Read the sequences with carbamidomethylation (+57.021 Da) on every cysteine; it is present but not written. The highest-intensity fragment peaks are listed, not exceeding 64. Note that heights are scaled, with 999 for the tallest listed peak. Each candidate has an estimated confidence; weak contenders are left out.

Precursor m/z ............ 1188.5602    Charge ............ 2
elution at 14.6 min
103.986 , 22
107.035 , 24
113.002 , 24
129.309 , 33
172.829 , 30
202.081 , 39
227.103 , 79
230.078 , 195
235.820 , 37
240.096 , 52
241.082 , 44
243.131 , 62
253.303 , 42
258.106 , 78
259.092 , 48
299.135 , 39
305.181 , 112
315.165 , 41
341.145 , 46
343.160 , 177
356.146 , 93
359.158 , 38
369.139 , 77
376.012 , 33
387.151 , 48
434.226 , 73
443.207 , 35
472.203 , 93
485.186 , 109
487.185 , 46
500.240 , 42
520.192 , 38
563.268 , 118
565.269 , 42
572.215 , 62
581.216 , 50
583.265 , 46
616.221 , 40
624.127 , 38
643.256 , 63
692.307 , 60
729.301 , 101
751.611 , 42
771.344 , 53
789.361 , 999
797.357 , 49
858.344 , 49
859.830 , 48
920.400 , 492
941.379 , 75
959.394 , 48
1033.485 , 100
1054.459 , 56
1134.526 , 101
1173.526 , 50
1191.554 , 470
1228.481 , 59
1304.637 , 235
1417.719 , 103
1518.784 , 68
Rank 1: NDIEEQETLLGTIMPEEESAK [high]
Modifications: none
Elemental formula: C99H162N24O41S
Calculated monoisotopic mass: 2375.1050 Da
Precursor mass error: +0.4 ppm
Bonds covered: 16 of 20
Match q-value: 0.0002
Measured neutral mass: 2375.106 Da
Peak identities: y3 (305.181), y4 (434.226), y5 (563.268), y6 (692.307), y7 (789.361), y8 (920.400), y9 (1033.485), y10 (1134.526), y11 (1191.554), y12 (1304.637), y13 (1417.719), y14 (1518.784), b2 (230.078), b3 (343.160), b4 (472.203), b6 (729.301), b7 (858.344), b8 (959.394), y7-H2O (771.344), b8-H2O (941.379), b9-H2O (1054.459), a2 (202.081), a3 (315.165), int PE (227.103), int EQ-H2O (240.096), int EE-H2O (241.082), int IE (243.131), int EQ (258.106), int EE (259.092), int QET-H2O (341.145), int PEE (356.146), int QET (359.158), int EEQ-H2O (369.139), int EEQ (387.151), int PEEE (485.186), int MPEE (487.185), int PEEES (572.215), int PEEESA (643.256)

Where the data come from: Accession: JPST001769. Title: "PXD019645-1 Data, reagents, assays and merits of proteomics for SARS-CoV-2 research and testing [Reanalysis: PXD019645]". For digestion, trypsin was used. Spectrometer: Orbitrap Fusion Lumos.